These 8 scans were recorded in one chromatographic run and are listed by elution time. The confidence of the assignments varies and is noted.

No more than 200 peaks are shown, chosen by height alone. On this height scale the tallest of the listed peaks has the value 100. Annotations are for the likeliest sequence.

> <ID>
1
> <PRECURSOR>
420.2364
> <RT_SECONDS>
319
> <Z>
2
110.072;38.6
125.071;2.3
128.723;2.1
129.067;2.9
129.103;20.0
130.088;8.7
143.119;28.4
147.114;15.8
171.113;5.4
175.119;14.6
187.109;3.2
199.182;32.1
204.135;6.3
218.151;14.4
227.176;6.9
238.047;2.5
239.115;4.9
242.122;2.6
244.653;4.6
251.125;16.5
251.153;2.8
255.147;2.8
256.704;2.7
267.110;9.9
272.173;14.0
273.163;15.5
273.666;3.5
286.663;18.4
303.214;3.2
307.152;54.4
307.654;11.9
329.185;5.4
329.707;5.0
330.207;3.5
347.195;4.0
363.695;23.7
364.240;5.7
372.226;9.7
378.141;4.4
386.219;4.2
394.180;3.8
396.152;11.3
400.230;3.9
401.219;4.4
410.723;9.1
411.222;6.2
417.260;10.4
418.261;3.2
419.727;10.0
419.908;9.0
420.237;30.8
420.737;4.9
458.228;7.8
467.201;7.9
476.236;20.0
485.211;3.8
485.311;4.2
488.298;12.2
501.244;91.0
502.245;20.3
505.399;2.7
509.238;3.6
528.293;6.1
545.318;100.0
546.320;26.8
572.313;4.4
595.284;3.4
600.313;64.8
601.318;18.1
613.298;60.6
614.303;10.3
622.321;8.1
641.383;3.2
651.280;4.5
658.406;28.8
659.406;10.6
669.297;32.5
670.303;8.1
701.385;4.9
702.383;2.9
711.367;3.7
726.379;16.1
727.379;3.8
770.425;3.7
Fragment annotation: y5 at 613.298; y5++ at 307.152; imm(H) at 110.072; a2 at 199.182; p++ at 420.237; y6++ at 363.695; y1-H2O at 129.103; y4 at 476.236; y6 at 726.379; y1 at 147.114; y2 at 218.151; y5++ isotope at 307.654; internal HEE at 396.152; y5 isotope at 614.303; y1-NH3 at 130.088; b5 at 622.321; y4-H2O at 458.228; b2 at 227.176; b3 at 364.240; y3-H2O at 329.185; p++ isotope at 420.737; internal HEE-H2O at 378.141; y3 at 347.195; y6 isotope at 727.379; internal LHEE at 509.238; y5-H2O at 595.284
Best match: LLHEEAK
Assignment confidence: firm, 99%
Alternatives: none close

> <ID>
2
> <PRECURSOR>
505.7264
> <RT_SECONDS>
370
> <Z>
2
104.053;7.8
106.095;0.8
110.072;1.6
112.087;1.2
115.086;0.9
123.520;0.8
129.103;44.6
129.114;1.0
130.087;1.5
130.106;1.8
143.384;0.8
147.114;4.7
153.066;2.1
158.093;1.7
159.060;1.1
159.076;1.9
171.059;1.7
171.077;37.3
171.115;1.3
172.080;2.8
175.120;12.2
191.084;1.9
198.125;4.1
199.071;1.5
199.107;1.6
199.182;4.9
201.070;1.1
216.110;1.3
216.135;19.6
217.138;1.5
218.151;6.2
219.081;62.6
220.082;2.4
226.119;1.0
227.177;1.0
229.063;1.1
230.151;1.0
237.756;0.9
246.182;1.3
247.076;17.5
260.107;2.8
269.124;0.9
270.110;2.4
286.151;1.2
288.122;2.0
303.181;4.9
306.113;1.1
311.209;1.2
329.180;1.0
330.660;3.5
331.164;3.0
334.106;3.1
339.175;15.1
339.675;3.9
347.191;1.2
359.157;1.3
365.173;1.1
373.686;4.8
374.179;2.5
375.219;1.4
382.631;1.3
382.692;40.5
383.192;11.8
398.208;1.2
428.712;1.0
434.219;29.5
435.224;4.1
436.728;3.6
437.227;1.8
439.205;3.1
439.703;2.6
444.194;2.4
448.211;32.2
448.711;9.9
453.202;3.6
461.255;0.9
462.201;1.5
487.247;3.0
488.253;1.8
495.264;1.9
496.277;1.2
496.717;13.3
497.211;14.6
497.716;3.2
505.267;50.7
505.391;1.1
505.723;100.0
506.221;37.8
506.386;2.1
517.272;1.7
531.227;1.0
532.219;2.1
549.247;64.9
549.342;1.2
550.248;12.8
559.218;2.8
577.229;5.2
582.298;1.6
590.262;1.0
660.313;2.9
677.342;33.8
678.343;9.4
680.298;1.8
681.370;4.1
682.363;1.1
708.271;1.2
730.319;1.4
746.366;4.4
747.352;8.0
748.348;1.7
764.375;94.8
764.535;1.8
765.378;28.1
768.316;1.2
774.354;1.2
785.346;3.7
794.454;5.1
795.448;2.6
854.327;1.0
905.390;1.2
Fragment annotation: p++ at 505.723; y6 at 764.375; y4 at 549.247; a2 at 219.081; y6++ at 382.692; p++ isotope at 506.221; y5 at 677.342; y7++ at 448.211; y3 at 434.219; y6 isotope at 765.378; internal SK at 216.135; b2 at 247.076; y5++ at 339.175; p-NH3++ at 497.211; p-H2O++ at 496.717; y4 isotope at 550.248; y1 at 175.120; y6++ isotope at 383.192; y7++ isotope at 448.711; y5 isotope at 678.343; y6-NH3 at 747.352; imm(M) at 104.053; b5 at 577.229; y2 at 303.181; y6-H2O++ at 373.686; y6-H2O at 746.366; y3 isotope at 435.224; internal SK-H2O at 198.125; y5++ isotope at 339.675; y5-NH3++ at 330.660; p-NH3++ isotope at 497.716; b3 at 334.106; y7-H2O++ at 439.205; internal SKD at 331.164; y5-NH3 at 660.313; internal MQ at 260.107; b5-H2O at 559.218; y7-H2O++ isotope at 439.703; y6-NH3++ at 374.179; a2 isotope at 220.082; b4-H2O at 444.194; y4-NH3 at 532.219; y1-NH3 at 158.093; internal SK isotope at 217.138; b4 at 462.201; y2-NH3 at 286.151; b6 at 708.271; imm(R-NH3) at 112.087; a3 at 306.113; b2-H2O at 229.063; imm(R) at 129.114
Best match: DMSKDMQR
Assignment confidence: firm, 99%
Alternatives: none close

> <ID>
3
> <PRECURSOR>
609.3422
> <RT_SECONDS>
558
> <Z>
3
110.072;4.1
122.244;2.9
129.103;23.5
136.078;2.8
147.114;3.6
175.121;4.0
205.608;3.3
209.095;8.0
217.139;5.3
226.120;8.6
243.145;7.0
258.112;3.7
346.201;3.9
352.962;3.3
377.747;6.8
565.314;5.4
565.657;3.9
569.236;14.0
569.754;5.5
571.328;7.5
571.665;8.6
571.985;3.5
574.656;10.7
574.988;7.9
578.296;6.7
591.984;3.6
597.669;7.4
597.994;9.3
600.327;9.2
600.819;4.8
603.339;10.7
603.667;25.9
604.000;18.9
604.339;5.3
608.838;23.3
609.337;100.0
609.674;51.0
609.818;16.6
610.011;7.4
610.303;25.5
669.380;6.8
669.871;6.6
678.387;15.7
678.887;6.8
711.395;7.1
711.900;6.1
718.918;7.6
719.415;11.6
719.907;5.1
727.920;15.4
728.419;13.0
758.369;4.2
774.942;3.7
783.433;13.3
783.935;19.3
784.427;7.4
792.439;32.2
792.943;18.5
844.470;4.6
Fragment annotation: y14++ at 792.439; p-NH3+++ at 603.667; y14-NH3++ at 783.935; p-NH3+++ isotope at 604.000; y14++ isotope at 792.943; y12++ at 678.387; y13++ at 727.920; y14-H2O++ at 783.433; y13++ isotope at 728.419; y13-NH3++ at 719.415; p-H2O+++ at 603.339; b2-NH3 at 226.120; y15+++ isotope at 571.665; y13-H2O++ at 718.918; y15+++ at 571.328; b2 at 243.145; y12-H2O++ at 669.380; y6++ at 377.747; y12++ isotope at 678.887; y12-NH3++ at 669.871; p-NH3+++ 2nd isotope at 604.339; y1 at 175.121
Best match: NKEVSSAQIDRGRIPR
Assignment confidence: good, 90%
Alternatives: none close

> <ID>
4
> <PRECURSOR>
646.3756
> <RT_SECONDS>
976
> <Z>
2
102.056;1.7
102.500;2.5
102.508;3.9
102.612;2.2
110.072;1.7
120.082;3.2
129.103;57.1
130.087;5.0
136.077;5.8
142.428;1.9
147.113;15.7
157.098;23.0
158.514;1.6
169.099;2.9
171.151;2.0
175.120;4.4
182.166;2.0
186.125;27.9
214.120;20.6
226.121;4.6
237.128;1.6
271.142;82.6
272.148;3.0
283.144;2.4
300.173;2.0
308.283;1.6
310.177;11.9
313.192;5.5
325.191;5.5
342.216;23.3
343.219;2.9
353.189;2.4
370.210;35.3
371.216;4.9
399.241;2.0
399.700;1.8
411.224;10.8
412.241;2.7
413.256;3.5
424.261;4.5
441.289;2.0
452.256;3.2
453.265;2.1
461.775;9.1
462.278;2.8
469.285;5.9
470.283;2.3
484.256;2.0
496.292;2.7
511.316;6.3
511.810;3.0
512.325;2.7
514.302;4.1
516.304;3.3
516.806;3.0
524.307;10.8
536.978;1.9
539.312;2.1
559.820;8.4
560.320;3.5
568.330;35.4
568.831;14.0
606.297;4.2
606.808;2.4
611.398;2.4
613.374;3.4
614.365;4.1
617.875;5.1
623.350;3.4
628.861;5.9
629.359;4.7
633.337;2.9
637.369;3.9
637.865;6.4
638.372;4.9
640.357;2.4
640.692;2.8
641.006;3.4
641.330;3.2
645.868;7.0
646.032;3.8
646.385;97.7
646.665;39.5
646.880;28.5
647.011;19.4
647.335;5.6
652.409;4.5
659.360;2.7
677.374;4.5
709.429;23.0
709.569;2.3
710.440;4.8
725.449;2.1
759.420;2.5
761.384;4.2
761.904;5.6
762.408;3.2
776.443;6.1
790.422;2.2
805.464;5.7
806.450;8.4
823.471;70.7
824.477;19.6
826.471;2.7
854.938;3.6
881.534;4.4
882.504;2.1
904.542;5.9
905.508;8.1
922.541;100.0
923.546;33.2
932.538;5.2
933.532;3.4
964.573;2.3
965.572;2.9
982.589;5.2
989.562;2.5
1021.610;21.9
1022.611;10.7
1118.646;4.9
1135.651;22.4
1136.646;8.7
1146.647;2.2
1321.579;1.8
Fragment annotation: y8 at 922.541; b3 at 271.142; y7 at 823.471; a2 at 129.103; y10++ at 568.330; b4 at 370.210; y8 isotope at 923.546; internal GK at 186.125; a4 at 342.216; y6 at 709.429; b2 at 157.098; y10 at 1135.651; y9 at 1021.610; internal VN at 214.120; y7 isotope at 824.477; y1 at 147.113; y10++ isotope at 568.831; y2 at 310.177; y3 at 411.224; y4 at 524.307; y9 isotope at 1022.611; y8++ at 461.775; y10 isotope at 1136.646; y7-NH3 at 806.450; y10-NH3++ at 559.820; y8-NH3 at 905.508; p-NH3++ at 637.865; b5 at 469.285; imm(Y) at 136.077; y7-H2O at 805.464; y1-NH3 at 130.087; p-NH3++ isotope at 638.372; b4 isotope at 371.216; y5 at 652.409; b9 at 881.534; p-H2O++ at 637.369; y10-NH3++ isotope at 560.320; internal NGKL at 413.256; b5-NH3 at 452.256; a4 isotope at 343.219; y8++ isotope at 462.278; y7++ at 412.241; b4-NH3 at 353.189; b10-H2O at 964.573; y8-NH3++ at 453.265
Best match: GVNVVNGKLTYK
Assignment confidence: firm, 99%
Alternatives: none close

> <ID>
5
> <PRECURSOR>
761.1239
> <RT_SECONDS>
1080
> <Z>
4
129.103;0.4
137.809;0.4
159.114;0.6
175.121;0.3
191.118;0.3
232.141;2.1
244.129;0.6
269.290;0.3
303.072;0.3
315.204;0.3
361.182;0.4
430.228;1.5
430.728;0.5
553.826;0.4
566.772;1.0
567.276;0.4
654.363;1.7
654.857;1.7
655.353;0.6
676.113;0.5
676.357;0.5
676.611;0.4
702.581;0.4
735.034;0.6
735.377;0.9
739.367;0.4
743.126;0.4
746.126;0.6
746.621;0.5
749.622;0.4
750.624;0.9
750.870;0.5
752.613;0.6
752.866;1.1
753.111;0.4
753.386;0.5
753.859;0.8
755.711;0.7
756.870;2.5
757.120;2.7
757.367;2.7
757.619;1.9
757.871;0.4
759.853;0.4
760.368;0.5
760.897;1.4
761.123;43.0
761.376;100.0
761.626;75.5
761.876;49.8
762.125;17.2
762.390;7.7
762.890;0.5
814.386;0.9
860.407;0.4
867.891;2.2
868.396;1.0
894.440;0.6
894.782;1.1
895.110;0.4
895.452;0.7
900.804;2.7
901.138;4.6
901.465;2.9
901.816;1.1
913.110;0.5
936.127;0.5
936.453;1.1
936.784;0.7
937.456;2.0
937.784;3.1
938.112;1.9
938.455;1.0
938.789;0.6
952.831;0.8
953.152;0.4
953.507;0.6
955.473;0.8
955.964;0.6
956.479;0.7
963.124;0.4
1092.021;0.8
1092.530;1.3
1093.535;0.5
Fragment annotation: p++++ isotope at 761.376; p++++ 2nd isotope at 761.626; p++++ 3rd isotope at 761.876; p++++ at 761.123; b26+++ isotope at 937.784; p-NH3++++ isotope at 757.120; p-NH3++++ 2nd isotope at 757.367; p-NH3++++ at 756.870; y16++ at 867.891; y2 at 232.141; b26+++ at 937.456; p-NH3++++ 3rd isotope at 757.619; b26+++ 2nd isotope at 938.112; b12++ at 654.363; y8++ at 430.228; b20++ isotope at 1092.530; b25+++ isotope at 894.782; y16++ isotope at 868.396; y11++ at 566.772; b17++ at 955.473; b20++ at 1092.021; b25+++ 3rd isotope at 895.452; b25+++ at 894.440; b14-H2O++ at 753.386; y8++ isotope at 430.728; y11++ isotope at 567.276; b25+++ 2nd isotope at 895.110; y3 at 361.182; y1 at 175.121; a2 at 191.118
Best match: AFAGVRPLHRSDSEWAEGSEGGRVEEGR
Assignment confidence: tentative, 60%
Alternatives: none close

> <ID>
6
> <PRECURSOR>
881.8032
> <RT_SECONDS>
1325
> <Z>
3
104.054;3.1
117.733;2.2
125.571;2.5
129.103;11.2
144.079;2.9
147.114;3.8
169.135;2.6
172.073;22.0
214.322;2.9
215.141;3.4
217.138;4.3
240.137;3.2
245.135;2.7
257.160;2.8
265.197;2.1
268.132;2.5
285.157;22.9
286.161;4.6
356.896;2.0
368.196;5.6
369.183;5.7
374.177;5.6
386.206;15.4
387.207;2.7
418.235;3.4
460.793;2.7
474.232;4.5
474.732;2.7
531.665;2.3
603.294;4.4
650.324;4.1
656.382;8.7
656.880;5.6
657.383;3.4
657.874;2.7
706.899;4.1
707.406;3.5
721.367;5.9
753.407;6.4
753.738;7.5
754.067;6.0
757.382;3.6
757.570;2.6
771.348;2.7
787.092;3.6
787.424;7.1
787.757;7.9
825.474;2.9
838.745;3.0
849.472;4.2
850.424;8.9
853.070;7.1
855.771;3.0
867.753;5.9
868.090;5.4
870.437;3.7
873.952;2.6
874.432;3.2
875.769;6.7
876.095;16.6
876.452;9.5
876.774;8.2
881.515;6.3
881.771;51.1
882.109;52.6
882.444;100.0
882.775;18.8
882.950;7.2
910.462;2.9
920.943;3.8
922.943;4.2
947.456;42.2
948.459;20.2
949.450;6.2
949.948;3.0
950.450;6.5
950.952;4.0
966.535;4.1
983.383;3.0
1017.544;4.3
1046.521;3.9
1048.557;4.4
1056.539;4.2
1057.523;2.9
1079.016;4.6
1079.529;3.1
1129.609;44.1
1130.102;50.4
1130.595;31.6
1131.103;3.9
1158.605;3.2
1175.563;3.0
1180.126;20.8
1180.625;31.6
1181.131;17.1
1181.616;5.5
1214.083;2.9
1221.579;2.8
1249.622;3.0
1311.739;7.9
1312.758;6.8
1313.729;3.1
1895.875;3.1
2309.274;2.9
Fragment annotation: y20++ isotope at 1130.102; y20++ at 1129.609; y9 at 947.456; y21++ isotope at 1180.625; y20++ 2nd isotope at 1130.595; b3 at 285.157; b2 at 172.073; y21++ at 1180.126; y9 isotope at 948.459; y21++ 2nd isotope at 1181.131; b4 at 386.206; y1-H2O at 129.103; y21+++ 2nd isotope at 787.757; y21+++ isotope at 787.424; y7 at 721.367; b4-NH3 at 369.183; b4-H2O at 368.196; b3 isotope at 286.161; y9++ at 474.232; y6 at 650.324; y17++ at 966.535; y10 at 1046.521; y20++ 3rd isotope at 1131.103; y1 at 147.114; y21+++ at 787.092; internal IT at 215.141; y4 at 418.235; imm(M) at 104.054; y11 at 1175.563; a2 at 144.079; a3 at 257.160; b4 isotope at 387.207; y9++ isotope at 474.732; b3-NH3 at 268.132
Best match: NGITPQTIRKPVYEVPEATMAAEK
Assignment confidence: good, 90%
Alternatives: none close

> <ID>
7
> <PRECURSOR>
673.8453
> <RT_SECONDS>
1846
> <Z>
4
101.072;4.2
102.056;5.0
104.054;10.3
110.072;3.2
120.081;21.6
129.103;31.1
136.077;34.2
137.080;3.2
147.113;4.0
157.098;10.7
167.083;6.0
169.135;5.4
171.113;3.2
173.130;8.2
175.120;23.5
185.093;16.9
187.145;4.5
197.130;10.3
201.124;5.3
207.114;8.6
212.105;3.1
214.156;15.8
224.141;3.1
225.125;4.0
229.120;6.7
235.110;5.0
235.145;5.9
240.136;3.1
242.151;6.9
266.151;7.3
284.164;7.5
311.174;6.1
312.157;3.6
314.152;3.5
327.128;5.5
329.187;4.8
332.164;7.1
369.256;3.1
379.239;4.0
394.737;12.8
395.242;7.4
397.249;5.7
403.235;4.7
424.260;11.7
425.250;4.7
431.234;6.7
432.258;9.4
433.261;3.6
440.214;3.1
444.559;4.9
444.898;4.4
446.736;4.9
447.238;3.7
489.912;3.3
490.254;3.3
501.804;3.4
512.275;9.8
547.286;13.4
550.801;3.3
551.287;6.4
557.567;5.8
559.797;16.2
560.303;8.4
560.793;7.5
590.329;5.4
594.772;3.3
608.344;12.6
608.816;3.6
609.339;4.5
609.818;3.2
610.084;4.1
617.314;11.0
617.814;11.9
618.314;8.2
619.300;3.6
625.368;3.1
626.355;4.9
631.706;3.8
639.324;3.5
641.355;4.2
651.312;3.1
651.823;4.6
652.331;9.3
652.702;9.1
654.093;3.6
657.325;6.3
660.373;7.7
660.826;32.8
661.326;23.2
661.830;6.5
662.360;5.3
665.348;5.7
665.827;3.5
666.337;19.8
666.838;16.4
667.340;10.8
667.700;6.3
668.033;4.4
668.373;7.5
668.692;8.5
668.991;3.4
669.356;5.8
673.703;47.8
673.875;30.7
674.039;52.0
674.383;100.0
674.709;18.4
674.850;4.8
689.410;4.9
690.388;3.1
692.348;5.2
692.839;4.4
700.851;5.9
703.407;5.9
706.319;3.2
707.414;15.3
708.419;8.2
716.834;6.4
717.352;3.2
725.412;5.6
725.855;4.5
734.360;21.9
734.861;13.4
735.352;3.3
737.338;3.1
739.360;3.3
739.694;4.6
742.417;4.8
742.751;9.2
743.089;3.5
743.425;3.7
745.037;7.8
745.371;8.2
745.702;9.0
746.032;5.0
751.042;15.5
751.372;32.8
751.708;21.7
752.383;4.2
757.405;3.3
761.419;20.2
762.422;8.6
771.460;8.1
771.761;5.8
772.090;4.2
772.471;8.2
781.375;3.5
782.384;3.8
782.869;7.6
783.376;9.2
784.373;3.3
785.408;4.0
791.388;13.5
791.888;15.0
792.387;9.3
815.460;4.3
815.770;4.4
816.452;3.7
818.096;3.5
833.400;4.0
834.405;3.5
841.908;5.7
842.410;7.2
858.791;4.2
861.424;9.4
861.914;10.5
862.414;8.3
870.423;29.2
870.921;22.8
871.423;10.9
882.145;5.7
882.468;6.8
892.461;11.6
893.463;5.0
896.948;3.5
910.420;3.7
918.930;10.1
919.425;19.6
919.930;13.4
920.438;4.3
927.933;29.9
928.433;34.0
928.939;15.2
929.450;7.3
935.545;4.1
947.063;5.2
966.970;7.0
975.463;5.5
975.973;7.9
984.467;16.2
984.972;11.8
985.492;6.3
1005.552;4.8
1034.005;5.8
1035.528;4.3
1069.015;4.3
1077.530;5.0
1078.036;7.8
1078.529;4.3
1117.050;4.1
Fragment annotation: y16++ isotope at 928.433; y20+++ isotope at 751.372; y11++ at 660.826; y16++ at 927.933; y15++ at 870.423; y1 at 175.120; y11++ isotope at 661.326; y15++ isotope at 870.921; y12++ at 734.360; y20+++ 2nd isotope at 751.708; imm(F) at 120.081; y16-NH3++ at 919.425; internal PS at 185.093; y9++ at 559.797; y17++ at 984.467; a2 at 214.156; y20+++ at 751.042; b7-H2O at 707.414; y16++ 2nd isotope at 928.939; y13++ isotope at 791.888; y13++ at 791.388; y12++ isotope at 734.861; y16-NH3++ isotope at 919.930; y6++ at 394.737; b6-H2O at 608.344; y10++ isotope at 617.814; y17++ isotope at 984.972; b4-H2O at 424.260; y10++ at 617.314; y15++ 2nd isotope at 871.423; internal PS-CO at 157.098; y15-NH3++ at 861.914; y16-H2O++ at 918.930; internal PSVLD at 512.275; y15-H2O++ at 861.424; y13++ 2nd isotope at 792.387; y13-NH3++ isotope at 783.376; internal FS-CO at 207.114; y9++ isotope at 560.303; y15-NH3++ isotope at 862.414; y10++ 2nd isotope at 618.314; internal LS-CO at 173.130; b7-H2O isotope at 708.419; y17-NH3++ at 975.973; y19++ isotope at 1078.036; y13-NH3++ at 782.869; internal PSV at 284.164; y6++ isotope at 395.242; internal PSV-H2O at 266.151; y14++ isotope at 842.410; b2 at 242.151; internal LD at 229.120; y11++ 2nd isotope at 661.830; y9-NH3++ at 551.287; b3-H2O at 311.174; internal PS-H2O at 167.083; y18++ at 1034.005; y14++ at 841.908; internal LPSV at 397.249; b7 at 725.412; y17-H2O++ at 975.463; internal LS at 201.124; y19++ at 1077.530; internal FS at 235.110; b6 at 626.355; b3 at 329.187; b4-NH3 at 425.250; y11-H2O++ at 651.823; y12-NH3++ at 725.855; b6-NH3 at 609.339; y19-NH3++ at 1069.015; y16-NH3++ 2nd isotope at 920.438; y19++ 2nd isotope at 1078.529; a1 at 101.072; y20-H2O++ at 1117.050; y14-NH3++ at 833.400; b2-NH3 at 225.125; y13-H2O++ at 782.384; b3-NH3 at 312.157; y9-H2O++ at 550.801; y12+++ at 489.912; b2-H2O at 224.141
Best match: QLSLPSVLDGTNFSDQSDFRPGRR
Assignment confidence: firm, 99%
Alternatives: none close

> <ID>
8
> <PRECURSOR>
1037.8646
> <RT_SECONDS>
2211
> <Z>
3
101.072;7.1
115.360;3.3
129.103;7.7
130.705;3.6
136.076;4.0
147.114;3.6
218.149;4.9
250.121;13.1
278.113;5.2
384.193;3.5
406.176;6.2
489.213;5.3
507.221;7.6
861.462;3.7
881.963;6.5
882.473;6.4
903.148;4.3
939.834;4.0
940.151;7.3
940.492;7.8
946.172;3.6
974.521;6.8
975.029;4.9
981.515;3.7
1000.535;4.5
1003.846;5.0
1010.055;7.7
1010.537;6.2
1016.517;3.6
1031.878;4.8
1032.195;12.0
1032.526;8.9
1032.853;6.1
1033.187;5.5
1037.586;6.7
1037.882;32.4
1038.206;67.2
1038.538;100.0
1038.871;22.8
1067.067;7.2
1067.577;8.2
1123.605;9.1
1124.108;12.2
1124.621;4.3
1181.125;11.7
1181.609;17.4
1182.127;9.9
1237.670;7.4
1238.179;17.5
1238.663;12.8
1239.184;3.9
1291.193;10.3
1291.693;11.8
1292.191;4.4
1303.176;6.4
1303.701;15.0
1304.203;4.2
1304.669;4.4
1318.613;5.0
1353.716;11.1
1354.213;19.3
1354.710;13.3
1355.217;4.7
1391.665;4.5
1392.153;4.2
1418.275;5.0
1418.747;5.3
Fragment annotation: y25++ isotope at 1354.213; y23++ isotope at 1238.179; y25++ 2nd isotope at 1354.710; a2 at 250.121; y21++ isotope at 1124.108; p-NH3+++ at 1032.195; y22++ at 1181.125; y25++ at 1353.716; y21++ at 1123.605; p-NH3+++ isotope at 1032.526; y20++ isotope at 1067.577; y19++ at 1010.055; y1-H2O at 129.103; b4 at 507.221; y23++ at 1237.670; y20++ at 1067.067; imm(Q) at 101.072; y18++ at 974.521; y16++ at 881.963; y24++ at 1303.176; b3 at 406.176; p-NH3+++ 2nd isotope at 1032.853; p-NH3+++ 3rd isotope at 1033.187; b4-H2O at 489.213; b2 at 278.113; y18++ isotope at 975.029; y2 at 218.149; p-H2O+++ at 1031.878; y25++ 3rd isotope at 1355.217; imm(Y) at 136.076; y1 at 147.114
Best match: NYQTMLDLNAGKGPVYMRTEEAIANLAK
Assignment confidence: good, 90%
Alternatives: none close

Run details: The sample was prepared from Acididesulfobacillus acetoxydans. The sample: strain: DSM 29876; material: cells; medium: anoxic basal medium with glycerol and yeast extract; time: mid-exponential phase; treatment: sulfate as electron acceptor (20 mM sulfate). For digestion, trypsin was used. The peptide ions were fragmented by HCD; the mass spectrometer was Orbitrap Exploris 480.